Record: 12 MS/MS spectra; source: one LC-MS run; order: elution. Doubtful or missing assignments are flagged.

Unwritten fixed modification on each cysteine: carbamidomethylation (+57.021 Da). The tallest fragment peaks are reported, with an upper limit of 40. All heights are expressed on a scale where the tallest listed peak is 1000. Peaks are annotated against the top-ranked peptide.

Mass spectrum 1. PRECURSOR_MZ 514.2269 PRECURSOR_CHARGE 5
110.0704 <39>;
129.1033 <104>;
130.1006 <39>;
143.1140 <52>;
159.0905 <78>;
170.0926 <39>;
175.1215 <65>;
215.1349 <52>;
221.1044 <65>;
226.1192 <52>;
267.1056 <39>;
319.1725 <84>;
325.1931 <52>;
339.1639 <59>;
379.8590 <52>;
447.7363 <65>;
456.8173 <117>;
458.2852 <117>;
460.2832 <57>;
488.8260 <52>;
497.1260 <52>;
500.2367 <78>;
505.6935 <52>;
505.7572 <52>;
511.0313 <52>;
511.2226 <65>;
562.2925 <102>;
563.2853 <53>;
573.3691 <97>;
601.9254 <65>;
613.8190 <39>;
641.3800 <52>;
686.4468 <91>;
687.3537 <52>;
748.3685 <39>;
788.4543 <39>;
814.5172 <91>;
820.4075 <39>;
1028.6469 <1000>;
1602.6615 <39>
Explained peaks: 175.1215 is y1 +R; 319.1725 is y3 +GS; 562.2925 is y5 +DK; 339.1639 is y6^2 +D; 267.1056 is b2 +EH; 215.1349 is y4-18^2; 748.3685 is b6-18; 110.0704 is immonium H; 159.0905 is immonium W
Match: EHEKELAEWNAHADDDDDKGSR, 60%; or something unlisted, 40%

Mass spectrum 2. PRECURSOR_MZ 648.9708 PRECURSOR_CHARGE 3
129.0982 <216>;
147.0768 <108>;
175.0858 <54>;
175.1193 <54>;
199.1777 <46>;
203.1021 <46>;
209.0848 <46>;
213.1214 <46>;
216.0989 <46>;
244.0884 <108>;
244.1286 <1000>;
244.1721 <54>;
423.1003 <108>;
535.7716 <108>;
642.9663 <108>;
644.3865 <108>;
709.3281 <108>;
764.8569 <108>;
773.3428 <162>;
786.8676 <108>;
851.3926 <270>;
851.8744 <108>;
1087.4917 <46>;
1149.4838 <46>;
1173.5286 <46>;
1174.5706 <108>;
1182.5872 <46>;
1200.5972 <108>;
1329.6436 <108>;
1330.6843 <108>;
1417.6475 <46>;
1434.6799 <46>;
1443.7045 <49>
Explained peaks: 147.0768 is y1 +Q; 244.1286 is y2 +P; 1200.5972 is b11; 1329.6436 is b12 +E; 1443.7045 is b13 +N; 786.8676 is b14^2 +E; 851.3926 is b15^2 +E; 773.3428 is y13-17^2; 1182.5872 is b11-18; 642.9663 is prec-18^3; 203.1021 is int(TT)
Match: GVPEHEHTTVIENEEPQ, 90%
Modifications: none
Cleavages seen: 6 of 16
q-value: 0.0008
Order not shown by the fragments: G1-I11

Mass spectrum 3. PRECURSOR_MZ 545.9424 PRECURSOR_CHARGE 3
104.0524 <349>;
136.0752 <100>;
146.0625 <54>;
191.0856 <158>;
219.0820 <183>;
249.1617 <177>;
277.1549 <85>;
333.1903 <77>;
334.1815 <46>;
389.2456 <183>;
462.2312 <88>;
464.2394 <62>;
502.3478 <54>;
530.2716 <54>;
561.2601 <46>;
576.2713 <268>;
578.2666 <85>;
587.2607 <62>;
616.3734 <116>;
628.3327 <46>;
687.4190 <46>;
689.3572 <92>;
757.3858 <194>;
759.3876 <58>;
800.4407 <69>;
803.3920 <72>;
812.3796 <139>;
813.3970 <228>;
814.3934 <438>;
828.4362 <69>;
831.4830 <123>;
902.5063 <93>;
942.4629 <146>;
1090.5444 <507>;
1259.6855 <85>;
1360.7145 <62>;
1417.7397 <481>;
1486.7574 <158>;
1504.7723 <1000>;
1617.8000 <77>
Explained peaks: 389.2456 is y3 +LTR; 616.3734 is y5 +NI; 687.4190 is y6 +A; 831.4830 is y8 +GS; 902.5063 is y9 +A; 1259.6855 is y12 +NDK; 1360.7145 is y13 +T; 1417.7397 is y14 +G; 1504.7723 is y15 +S; 219.0820 is b2 +MS; 1486.7574 is y15-18; 191.0856 is a2; 104.0524 is immonium M
Match: MSGTNDKAGSANILTR, 99%
Modifications: none
Cleavages seen: 9 of 15
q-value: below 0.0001
Order not shown by the fragments: N5-K7, G9-S10, N12-I13, L14-R16

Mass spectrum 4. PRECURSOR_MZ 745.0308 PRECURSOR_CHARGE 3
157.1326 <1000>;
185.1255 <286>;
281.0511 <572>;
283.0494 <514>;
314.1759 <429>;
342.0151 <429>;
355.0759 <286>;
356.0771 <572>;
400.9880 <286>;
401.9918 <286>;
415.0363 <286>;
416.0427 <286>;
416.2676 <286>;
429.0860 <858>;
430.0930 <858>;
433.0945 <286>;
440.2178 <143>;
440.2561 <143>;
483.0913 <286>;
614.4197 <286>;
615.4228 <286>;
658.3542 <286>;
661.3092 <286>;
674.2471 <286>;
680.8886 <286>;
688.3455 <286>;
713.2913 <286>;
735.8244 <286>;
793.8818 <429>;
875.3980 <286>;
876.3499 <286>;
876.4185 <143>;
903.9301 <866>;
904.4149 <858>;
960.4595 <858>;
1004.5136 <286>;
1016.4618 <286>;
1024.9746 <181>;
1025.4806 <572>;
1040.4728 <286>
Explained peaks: 416.2676 is y3 +IQR; 793.8818 is y13^2; 875.3980 is y14^2 +Y; 903.9301 is y15^2 +G; 960.4595 is y16^2 +L; 1024.9746 is y17^2 +E; 185.1255 is b2 +AI; 314.1759 is b3 +E; 1016.4618 is y17-17^2; 157.1326 is a2
Match: AIELGYSDLHSQHNHDIQR, 90%
Modifications: none
Cleavages seen: 6 of 18
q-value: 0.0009
Order not shown by the fragments: A1-I2, S7-D16, I17-R19

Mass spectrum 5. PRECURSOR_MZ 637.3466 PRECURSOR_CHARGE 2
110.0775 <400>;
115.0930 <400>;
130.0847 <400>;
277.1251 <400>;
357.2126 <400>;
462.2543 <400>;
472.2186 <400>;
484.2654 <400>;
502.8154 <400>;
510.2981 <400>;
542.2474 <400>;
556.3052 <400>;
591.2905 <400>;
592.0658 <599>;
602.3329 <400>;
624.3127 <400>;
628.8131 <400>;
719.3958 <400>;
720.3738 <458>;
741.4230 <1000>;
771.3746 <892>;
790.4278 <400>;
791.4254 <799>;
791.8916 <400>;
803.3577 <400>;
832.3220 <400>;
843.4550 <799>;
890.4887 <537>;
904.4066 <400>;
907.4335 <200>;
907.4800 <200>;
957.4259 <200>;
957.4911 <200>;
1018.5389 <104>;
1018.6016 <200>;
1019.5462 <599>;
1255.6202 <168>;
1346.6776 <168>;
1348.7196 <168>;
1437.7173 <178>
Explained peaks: 462.2543 is y3 +WTR; 591.2905 is y4 +E; 719.3958 is y5 +K; 790.4278 is y6 +A; 1018.5389 is y8 +EV
Match: AAIEVAKEWTR, 90%
Modifications: none
Cleavages seen: 5 of 10
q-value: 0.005
Order not shown by the fragments: A1-I3, E4-V5, W9-R11

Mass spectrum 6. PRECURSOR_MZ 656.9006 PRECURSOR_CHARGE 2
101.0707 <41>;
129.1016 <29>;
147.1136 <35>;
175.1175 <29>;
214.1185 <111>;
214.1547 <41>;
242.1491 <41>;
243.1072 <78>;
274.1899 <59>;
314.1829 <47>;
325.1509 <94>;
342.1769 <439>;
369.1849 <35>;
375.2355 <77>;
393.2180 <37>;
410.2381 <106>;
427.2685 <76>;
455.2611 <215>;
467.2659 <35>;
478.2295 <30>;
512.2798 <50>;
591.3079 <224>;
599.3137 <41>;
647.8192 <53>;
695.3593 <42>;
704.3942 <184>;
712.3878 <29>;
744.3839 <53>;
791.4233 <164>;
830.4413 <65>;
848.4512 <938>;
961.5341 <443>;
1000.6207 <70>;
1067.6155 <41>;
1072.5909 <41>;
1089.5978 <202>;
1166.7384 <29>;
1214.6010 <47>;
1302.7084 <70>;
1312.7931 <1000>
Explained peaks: 147.1136 is y1 +K; 1000.6207 is y9; 1067.6155 is b10; 129.1016 is y1-18; 1312.7931 is prec; 101.0707 is immonium Q
Match: AQIGSLREIVVK, 90%
Modifications: none
Cleavages seen: 3 of 11
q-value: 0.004
Order not shown by the fragments: A1-I3, G4-V10

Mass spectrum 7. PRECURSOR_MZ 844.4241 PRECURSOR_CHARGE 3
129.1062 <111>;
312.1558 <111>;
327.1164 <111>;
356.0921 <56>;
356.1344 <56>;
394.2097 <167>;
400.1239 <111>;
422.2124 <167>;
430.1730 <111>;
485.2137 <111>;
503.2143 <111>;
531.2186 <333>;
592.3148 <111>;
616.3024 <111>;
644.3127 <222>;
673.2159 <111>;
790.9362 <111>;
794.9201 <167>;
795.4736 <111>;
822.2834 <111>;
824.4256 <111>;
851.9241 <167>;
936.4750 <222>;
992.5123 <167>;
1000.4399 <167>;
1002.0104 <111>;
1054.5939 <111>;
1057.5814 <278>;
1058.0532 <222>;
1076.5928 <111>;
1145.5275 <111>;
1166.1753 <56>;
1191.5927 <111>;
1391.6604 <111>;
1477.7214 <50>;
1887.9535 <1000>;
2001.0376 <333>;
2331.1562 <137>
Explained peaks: 1191.5927 is y10; 794.9201 is y14^2; 851.9241 is y15^2 +N; 1887.9535 is y17 +GQ; 2001.0376 is y18 +I; 1057.5814 is y19^2 +L; 2331.1562 is y21 +GC; 531.2186 is b5; 644.3127 is b6 +I; 1000.4399 is b10; 992.5123 is y18-17^2; 400.1239 is b4-18
Match: EAGCLIGQNGQVIDSIRQETNTK, 90%
Modifications: only the fixed ones
Cleavages seen: 8 of 22
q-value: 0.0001
Order not shown by the fragments: E1-A2, G3-C4, G7-Q8, Q11-I13, D14-K23

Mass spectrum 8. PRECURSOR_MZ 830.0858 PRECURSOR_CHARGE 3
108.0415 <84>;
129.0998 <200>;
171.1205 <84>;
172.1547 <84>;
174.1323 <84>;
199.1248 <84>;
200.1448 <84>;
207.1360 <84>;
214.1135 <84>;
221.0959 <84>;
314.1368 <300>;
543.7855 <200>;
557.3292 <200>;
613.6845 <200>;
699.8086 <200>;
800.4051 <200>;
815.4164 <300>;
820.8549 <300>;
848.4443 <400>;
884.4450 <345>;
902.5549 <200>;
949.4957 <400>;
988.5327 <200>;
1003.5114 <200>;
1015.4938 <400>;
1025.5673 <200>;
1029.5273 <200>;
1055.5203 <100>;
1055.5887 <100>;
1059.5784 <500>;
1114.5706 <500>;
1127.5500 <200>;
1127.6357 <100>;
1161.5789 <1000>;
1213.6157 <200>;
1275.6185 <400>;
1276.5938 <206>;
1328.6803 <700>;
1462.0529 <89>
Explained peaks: 848.4443 is y7; 949.4957 is y8 +T; 1161.5789 is y10 +PD; 1275.6185 is y11 +N; 884.4450 is b9; 1015.4938 is b10 +M; 1114.5706 is b11 +V; 1213.6157 is b12 +V
Match: SLTLTHSGSMVVNPDTPEAYQLK, 90%
Modifications: none
Cleavages seen: 7 of 22
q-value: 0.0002
Order not shown by the fragments: S1-S9, P14-D15, P17-K23

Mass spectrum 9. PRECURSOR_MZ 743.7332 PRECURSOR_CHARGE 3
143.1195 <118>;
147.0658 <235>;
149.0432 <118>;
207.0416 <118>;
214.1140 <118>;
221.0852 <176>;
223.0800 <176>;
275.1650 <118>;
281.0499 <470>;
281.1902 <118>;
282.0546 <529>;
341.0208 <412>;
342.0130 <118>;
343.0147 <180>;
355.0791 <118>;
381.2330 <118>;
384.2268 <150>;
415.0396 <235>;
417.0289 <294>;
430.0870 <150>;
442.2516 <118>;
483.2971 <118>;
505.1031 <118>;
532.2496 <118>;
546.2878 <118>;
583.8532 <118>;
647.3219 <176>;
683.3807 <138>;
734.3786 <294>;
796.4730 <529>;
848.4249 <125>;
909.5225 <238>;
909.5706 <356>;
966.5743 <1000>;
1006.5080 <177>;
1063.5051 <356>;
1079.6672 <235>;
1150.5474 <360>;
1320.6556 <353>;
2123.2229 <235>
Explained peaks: 546.2878 is y5; 734.3786 is y7 +ST; 848.4249 is y8 +N; 1063.5051 is y11 +GSA; 532.2496 is y11^2; 1150.5474 is y12 +S; 1320.6556 is y14 +GI; 683.3807 is b6; 796.4730 is b7 +L; 909.5706 is b8 +I; 966.5743 is b9 +G; 1079.6672 is b10 +I; 583.8532 is b11^2 +S
Match: RAELVNLIGISGSANSTGDVQK, 90%
Modifications: none
Cleavages seen: 9 of 21
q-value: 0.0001
Order not shown by the fragments: R1-N6, G12-A14, S16-T17, G18-K22

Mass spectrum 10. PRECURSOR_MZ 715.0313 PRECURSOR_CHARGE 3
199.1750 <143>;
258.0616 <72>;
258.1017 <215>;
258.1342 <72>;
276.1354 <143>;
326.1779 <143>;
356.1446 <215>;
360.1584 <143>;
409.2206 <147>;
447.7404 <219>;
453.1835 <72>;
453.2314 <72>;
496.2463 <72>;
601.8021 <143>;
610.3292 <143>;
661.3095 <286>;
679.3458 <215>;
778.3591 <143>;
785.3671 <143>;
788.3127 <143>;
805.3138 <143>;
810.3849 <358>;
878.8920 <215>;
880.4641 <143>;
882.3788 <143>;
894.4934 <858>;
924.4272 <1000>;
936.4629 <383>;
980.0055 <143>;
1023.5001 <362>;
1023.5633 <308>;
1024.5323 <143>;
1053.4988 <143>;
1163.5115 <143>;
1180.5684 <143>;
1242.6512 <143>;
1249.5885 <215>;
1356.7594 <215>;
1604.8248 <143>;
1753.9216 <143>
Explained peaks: 894.4934 is y8; 610.3292 is y11^2 +PVE; 679.3458 is b6; 810.3849 is b7 +M; 924.4272 is b8 +N; 1249.5885 is b11 +PVE; 356.1446 is int(EPE)
Match: (ac)-ADIHSIMNPVEPEEPVVPK, 60%; or something unlisted, 40%

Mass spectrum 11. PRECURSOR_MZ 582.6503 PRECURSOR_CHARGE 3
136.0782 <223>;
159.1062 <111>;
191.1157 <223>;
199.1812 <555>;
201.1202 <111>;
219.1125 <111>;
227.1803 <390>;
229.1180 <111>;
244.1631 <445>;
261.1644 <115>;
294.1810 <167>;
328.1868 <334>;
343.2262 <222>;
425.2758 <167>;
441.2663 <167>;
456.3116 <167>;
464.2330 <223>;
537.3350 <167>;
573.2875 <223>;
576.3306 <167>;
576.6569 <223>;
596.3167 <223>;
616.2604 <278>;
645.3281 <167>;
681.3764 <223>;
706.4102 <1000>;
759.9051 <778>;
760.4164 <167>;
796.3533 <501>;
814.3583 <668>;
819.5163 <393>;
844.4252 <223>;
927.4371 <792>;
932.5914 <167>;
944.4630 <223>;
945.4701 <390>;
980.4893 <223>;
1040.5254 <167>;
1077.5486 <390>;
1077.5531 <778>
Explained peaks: 244.1631 is y2 +PK; 456.3116 is y4 +IV; 706.4102 is y6 +SY; 932.5914 is y8 +LI; 616.2604 is b5; 814.3583 is b7 +PT; 927.4371 is b8 +L; 464.2330 is b8^2; 1040.5254 is b9 +I; 796.3533 is b7-18; 425.2758 is int(PTLI); 136.0782 is immonium Y
Match: DKNEEPTLISYIVPK, 90%
Modifications: none
Cleavages seen: 6 of 14
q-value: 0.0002
Order not shown by the fragments: D1-E5, P6-T7, S10-Y11, I12-V13, P14-K15

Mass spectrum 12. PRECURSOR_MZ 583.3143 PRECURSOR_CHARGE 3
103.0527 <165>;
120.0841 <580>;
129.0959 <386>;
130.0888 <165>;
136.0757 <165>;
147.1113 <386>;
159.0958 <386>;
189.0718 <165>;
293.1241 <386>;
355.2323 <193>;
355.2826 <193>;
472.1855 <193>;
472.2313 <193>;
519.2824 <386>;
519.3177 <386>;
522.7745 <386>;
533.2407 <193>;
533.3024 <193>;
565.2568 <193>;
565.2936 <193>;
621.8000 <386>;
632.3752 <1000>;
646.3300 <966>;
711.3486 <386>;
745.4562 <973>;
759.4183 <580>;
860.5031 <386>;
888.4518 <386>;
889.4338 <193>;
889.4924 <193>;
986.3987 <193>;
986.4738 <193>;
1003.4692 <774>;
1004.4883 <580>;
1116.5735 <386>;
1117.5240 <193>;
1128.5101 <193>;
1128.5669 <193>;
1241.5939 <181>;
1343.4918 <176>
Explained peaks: 147.1113 is y1 +K; 632.3752 is y5; 745.4562 is y6 +L; 860.5031 is y7 +D; 646.3300 is b6; 759.4183 is b7 +L; 888.4518 is b8 +E; 1003.4692 is b9 +D; 1116.5735 is b10 +L; 130.0888 is y1-17; 189.0718 is int(GM); 355.2323 is int(LLQ)
Match: KGMELSLEDLLQLMK, 90%
Modifications: none
Cleavages seen: 6 of 14
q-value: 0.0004
Order not shown by the fragments: K1-S6, L11-M14

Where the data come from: Cells lysed, protein cleaned on 1D SDS-PAGE gel, trypsin digestion; nanoLC C18, 45 min gradient, TripleTOF 6600plus in SWATH mode, spectral library from gel slices. Sample details: organism: Schwanniomyces etchellsii; strain: CECT 11406; material: yeast cells. Cleavage enzyme: trypsin. MS instrument: TripleTOF 6600+.